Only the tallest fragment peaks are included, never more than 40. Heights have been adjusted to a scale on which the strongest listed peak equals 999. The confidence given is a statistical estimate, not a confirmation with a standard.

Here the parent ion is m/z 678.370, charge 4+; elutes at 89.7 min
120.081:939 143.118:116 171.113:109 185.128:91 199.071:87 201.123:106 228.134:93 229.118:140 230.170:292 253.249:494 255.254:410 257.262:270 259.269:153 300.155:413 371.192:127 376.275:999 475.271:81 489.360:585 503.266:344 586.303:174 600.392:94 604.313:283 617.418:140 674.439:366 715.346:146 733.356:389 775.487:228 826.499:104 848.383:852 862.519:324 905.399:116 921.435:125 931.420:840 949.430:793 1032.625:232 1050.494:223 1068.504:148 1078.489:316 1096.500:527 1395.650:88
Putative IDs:
1. (+229.16)-SGETEDTFIADLAVGLSTGQIK(+229.16) | 99%
Theoretical neutral mass: 2709.4478 Da
Bonds covered: 14 of 21
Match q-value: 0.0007
Protein match: phosphopyruvate hydratase (KIW84_031434, A0A9D4XT24)
Position in protein: 382-403
Residues the ladder does not order: S1-E3, I9-D11, L12-V14, G15-L16
Peak labels:
120.081,imm. F
143.118,internal AV-CO
171.113,internal AV
185.128,internal IA
201.123,internal LS
228.134,internal AVG
229.118,internal DL
230.170,tag ion
300.155,internal IAD
371.192,internal ADLA
376.275,y1
475.271,a3
489.360,y2
503.266,b3
586.303,b4-H2O
600.392,y3-NH3
604.313,b4
617.418,y3
674.439,y4
715.346,b5-H2O
733.356,b5
775.487,y5
848.383,b6
862.519,y6
921.435,a7
931.420,b7-H2O
949.430,b7
1032.625,y8
1068.504,a8
1078.489,b8-H2O
1096.500,b8
1395.650,b11

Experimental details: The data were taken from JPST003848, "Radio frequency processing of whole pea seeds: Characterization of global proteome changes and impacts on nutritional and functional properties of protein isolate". Taxonomy: Lathyrus oleraceus subsp. oleraceus. Recorded for this sample: material: seed protein isolate. Proteolysis: trypsin. Spectra from Q Exactive.